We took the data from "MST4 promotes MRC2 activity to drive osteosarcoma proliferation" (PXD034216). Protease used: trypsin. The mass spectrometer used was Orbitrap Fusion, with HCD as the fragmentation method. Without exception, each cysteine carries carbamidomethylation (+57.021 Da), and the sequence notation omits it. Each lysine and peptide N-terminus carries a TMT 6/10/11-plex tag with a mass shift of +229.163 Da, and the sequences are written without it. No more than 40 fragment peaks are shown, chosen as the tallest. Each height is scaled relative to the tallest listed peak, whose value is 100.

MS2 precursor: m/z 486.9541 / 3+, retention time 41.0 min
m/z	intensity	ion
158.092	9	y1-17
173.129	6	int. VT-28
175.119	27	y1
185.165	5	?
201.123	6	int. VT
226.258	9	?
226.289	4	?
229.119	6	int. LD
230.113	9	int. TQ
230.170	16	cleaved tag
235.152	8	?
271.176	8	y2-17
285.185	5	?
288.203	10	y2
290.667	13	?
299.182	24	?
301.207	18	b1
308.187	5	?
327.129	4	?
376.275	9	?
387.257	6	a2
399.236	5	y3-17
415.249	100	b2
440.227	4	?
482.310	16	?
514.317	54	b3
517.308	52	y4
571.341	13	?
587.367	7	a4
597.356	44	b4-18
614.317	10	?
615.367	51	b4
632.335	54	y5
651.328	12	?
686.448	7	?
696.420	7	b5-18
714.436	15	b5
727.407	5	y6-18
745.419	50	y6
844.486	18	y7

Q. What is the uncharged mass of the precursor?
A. Result 1457.840 Da; calc: (m/z − 1.00728) × 3.

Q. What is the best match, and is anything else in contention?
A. ANVTVLDTQIR
Chance of being right: 99%

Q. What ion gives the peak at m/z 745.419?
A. m/z 745.419 is labelled y6, which refers to the last 6 residues (LDTQIR), charge 1+.

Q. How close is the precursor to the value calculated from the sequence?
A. From the calculated m/z, 486.9541, an error of 0.0 ppm follows.

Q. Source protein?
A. Myoferlin (MYOF, Q9NZM1), residues 713 to 723.